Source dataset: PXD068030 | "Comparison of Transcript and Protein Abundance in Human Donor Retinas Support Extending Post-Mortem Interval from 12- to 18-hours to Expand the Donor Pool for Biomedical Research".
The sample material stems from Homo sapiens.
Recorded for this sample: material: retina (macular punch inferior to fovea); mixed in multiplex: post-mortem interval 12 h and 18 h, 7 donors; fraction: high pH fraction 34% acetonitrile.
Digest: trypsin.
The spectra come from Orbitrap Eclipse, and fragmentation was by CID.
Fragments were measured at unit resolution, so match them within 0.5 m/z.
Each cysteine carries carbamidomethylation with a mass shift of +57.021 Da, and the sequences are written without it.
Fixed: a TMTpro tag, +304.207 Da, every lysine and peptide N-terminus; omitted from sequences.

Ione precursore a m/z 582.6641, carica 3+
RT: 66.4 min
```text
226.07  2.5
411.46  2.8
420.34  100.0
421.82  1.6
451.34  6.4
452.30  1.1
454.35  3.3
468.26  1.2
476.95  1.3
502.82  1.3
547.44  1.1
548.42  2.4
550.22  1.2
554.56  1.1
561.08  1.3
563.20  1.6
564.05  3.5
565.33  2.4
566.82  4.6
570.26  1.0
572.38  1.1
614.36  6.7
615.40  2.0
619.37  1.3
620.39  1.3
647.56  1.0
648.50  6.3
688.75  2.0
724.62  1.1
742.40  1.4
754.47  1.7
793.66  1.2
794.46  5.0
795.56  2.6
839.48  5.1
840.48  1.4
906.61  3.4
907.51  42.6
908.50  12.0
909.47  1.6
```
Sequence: YYYIPQYK 99%
Chemical formula: C74[13C]14H126N12[15N]4O20; Calculated mass: 1744.9685 Da; Error: +1.1 ppm; Share of listed intensity explained: 83%; Bonds covered: 4 of 7; Source protein: NADH dehydrogenase [ubiquinone] 1 alpha subcomplex assembly factor 2 (NDUFAF2, Q8N183); Protein positions: 32-39; Precursor neutral mass: 1744.970 Da; Residues whose order the peaks leave open: Y1-Y3, P5-Q6
Assignments: 226.07: y1++, 420.34: y4++, 451.34: y1, 452.30: y1 iso1, 454.35: b4++, 566.82: b6++, 614.36: y2, 615.40: y2 iso1, 648.50: b7++, 794.46: b3, 795.56: b3 iso1, 839.48: y4, 840.48: y4 iso1, 907.51: b4, 908.50: b4 iso1